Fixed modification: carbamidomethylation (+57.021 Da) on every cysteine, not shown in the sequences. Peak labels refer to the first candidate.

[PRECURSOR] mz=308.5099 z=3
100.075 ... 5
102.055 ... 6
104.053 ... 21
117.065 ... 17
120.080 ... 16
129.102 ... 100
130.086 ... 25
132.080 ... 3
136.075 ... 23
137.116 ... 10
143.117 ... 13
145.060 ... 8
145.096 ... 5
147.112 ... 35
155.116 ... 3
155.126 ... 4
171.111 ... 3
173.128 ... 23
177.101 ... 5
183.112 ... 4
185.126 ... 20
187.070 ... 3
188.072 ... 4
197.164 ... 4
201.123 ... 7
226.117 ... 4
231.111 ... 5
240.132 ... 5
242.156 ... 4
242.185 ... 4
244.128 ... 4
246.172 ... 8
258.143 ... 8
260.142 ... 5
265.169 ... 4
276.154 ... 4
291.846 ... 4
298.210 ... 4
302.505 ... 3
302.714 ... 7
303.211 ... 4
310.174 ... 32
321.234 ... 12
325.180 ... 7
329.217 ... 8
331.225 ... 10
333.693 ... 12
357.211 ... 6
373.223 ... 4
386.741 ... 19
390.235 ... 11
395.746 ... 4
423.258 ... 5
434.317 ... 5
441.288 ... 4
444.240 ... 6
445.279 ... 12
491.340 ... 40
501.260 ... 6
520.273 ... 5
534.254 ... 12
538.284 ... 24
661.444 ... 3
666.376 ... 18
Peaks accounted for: 147.112: y1 +K | 310.174: y2 +Y | 423.258: y3 +I | 538.284: y4 +D | 666.376: y5 +K | 333.693: y5++ | 390.235: y6++ +L | 145.060: b2 +GS | 258.143: b3 +L | 501.260: b5 +KD | 129.102: y1-H2O | 130.086: y1-NH3 | 520.273: y4-H2O | 325.180: y5-NH3++ | 240.132: b3-H2O | 117.065: a2 | 302.505: precursor-H2O+++ | 329.217: internal-SLK | 357.211: internal-LKD | 444.240: internal-SLKD | 136.075: imm(Y)
What it could be:
1) GSLKDIYK (prob. 99%)
PTMs: none | Share of listed intensity explained: 51% | Bond coverage: 6 of 7 | Taxon: Homo sapiens | Observed mass: 922.508 Da

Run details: Source species: Homo sapiens. The sample: extract: whole proteome; method: triplex SILAC (light/medium/heavy), basic reversed-phase fractionation, Q Exactive; silac mix: light lenalidomide 1 uM, medium lenalidomide 10 uM, heavy DMSO; fraction: 22. The enzyme used for digestion was trypsin. Ions fragmented via HCD.